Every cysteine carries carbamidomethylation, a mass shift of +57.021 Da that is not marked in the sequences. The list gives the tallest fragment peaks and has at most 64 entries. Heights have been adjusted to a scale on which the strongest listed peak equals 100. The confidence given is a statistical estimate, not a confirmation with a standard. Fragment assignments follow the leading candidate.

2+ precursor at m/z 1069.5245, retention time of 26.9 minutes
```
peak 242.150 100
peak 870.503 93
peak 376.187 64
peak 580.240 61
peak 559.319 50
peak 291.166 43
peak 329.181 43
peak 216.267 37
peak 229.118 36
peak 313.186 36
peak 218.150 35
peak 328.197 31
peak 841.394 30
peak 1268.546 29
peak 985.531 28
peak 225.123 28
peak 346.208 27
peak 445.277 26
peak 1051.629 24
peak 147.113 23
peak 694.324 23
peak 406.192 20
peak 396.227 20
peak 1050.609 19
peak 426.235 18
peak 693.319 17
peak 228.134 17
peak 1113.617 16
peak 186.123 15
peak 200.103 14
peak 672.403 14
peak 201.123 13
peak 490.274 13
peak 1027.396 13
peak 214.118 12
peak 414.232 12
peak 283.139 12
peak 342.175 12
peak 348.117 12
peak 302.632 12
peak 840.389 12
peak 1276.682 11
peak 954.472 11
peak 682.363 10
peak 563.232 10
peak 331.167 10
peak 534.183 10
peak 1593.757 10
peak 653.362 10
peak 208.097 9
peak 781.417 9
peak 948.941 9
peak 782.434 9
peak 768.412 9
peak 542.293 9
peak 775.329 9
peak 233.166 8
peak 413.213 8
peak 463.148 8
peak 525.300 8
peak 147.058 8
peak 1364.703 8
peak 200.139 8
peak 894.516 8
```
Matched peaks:
147.11,y1
218.15,y2
346.21,y3
445.28,y4
559.32,y5
672.40,y6
870.50,y8
985.53,y9
1113.62,y10
1276.68,y11
682.36,y12 2+
242.15,b2
313.19,b3
414.23,b4
775.33,b7
1268.55,b11
200.14,y2-H2O
201.12,y2-NH3
328.20,y3-H2O
329.18,y3-NH3
542.29,y5-NH3
225.12,b2-NH3
396.23,b4-H2O
186.12,internal NV-CO
200.10,internal QA
214.12,internal NV
228.13,internal IN
342.18,internal NVQ
413.21,internal NVQA
426.24,internal PTIN
463.15,internal TMDD
525.30,internal PTINV
653.36,internal PTINVQ
Possible peptides:
* LQATMDDSYKDPTINVQAK (prob. 99%)
PTMs: none
Molecular formula: C91H148N24O33S
Calculated monoisotopic mass: 2137.0361 Da
Bonds covered: 14 of 18
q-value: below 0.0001
Protein's organism: Echinococcus multilocularis
Residues whose order the peaks leave open: L1-Q2, M5-D7, P12-T13

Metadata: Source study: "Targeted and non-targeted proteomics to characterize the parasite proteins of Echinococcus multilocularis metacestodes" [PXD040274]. Organism(s): Echinococcus multilocularis. Recorded for this sample: material: metacestode vesicle tissue; method: nanoLC C18, Q Exactive, data-dependent label-free. Peptides were produced with trypsin as the protease. Fragmentation technique: HCD.